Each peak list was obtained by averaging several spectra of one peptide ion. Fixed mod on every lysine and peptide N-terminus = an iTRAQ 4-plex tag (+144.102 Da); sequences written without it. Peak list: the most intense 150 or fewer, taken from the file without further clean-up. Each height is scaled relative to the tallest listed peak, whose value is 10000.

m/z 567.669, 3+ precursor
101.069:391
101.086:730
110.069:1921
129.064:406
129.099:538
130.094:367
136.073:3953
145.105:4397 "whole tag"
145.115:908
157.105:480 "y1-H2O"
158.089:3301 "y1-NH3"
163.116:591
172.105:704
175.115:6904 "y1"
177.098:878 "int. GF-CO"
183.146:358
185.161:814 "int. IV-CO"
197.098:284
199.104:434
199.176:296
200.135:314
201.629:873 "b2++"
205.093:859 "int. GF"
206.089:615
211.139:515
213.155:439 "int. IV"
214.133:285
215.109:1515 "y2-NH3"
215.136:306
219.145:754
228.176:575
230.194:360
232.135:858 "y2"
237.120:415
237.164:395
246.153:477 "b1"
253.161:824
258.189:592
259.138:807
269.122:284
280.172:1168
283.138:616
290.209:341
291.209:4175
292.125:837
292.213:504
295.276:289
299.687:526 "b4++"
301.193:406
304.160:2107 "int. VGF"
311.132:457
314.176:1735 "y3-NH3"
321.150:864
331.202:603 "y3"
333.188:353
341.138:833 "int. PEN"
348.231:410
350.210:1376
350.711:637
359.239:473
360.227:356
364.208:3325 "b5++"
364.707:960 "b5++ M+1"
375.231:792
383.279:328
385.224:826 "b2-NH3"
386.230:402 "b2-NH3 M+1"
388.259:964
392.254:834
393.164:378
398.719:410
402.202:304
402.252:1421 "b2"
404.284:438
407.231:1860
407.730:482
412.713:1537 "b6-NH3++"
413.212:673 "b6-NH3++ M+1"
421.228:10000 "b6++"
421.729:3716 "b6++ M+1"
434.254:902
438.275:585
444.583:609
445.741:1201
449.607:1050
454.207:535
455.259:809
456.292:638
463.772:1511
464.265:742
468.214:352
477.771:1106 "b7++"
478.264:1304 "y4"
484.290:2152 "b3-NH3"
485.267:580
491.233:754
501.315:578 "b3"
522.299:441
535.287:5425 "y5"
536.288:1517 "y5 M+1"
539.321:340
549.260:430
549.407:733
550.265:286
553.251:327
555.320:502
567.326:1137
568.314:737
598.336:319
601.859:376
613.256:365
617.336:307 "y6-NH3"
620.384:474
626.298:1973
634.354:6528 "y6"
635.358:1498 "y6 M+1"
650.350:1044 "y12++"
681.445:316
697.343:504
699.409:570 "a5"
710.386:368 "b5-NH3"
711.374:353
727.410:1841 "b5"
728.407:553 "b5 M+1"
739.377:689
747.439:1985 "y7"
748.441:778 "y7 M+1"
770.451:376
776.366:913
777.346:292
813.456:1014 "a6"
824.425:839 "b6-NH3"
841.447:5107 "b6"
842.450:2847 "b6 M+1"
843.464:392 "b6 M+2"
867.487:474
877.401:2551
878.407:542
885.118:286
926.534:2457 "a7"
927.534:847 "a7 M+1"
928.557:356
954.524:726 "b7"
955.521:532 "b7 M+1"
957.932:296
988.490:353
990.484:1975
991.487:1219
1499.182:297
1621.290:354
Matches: {"TRVPENIIVGFVGR": 0.99}
Modified residues: only the fixed ones

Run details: The sample derives from Arabidopsis thaliana. MS2 fragmentation method: HCD.